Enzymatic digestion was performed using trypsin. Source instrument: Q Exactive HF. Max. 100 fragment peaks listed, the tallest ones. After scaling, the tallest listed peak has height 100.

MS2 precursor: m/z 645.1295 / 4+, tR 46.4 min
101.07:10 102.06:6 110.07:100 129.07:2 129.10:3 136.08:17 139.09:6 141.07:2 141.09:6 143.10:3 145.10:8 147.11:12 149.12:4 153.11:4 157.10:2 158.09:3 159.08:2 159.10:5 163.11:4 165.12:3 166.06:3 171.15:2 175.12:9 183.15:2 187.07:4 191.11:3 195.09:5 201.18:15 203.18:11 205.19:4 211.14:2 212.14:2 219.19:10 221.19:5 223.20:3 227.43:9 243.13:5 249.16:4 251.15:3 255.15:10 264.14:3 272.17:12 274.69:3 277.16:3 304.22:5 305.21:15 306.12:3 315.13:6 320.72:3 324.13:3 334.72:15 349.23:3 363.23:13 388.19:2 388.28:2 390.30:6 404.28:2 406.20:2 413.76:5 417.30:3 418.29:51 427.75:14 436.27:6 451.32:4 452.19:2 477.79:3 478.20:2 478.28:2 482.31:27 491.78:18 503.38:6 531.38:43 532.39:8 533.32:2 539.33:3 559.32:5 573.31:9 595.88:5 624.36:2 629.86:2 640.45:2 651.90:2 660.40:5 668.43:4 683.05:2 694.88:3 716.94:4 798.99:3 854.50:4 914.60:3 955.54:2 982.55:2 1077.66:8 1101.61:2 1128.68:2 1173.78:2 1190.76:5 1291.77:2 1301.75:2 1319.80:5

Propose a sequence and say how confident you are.
[iTRAQ8plex]-ILHGEQYLELYK[iTRAQ8plex]PIPR, probability 99%

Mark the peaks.
175.12,y(1) +R
272.17,y(2) +P
482.31,y(4) +PI
914.60,y(5) +K[iTRAQ8plex]
1077.66,y(6) +Y
539.33,y(6)^2+
1190.76,y(7) +L
595.88,y(7)^2+
1319.80,y(8) +E
660.40,y(8)^2+
716.94,y(9)^2+ +L
955.54,y(13)^2+
683.05,y(14)^3+ +H
418.29,b(1) +[iTRAQ8plex]-I
531.38,b(2) +L
668.43,b(3) +H
334.72,b(3)^2+
363.23,b(4)^2+ +G
854.50,b(5) +E
427.75,b(5)^2+
982.55,b(6) +Q
491.78,b(6)^2+
573.31,b(7)^2+ +Y
629.86,b(8)^2+ +L
158.09,y(1)-NH3
255.15,y(2)-NH3
651.90,y(8)-NH3^2+
390.30,a(1)
503.38,a(2)
640.45,a(3)
159.08,GE-CO internal
183.15,PI-CO internal
187.07,GE internal
195.09,HG internal
211.14,PI internal
243.13,LE internal
251.15,LH internal
277.16,YL internal
306.12,HGE-H2O internal
315.13,GEQ internal
324.13,HGE internal
388.19,YLE-H2O internal
406.20,YLE internal
452.19,HGEQ internal
101.07,immonium Q
102.06,immonium E
110.07,immonium H
136.08,immonium Y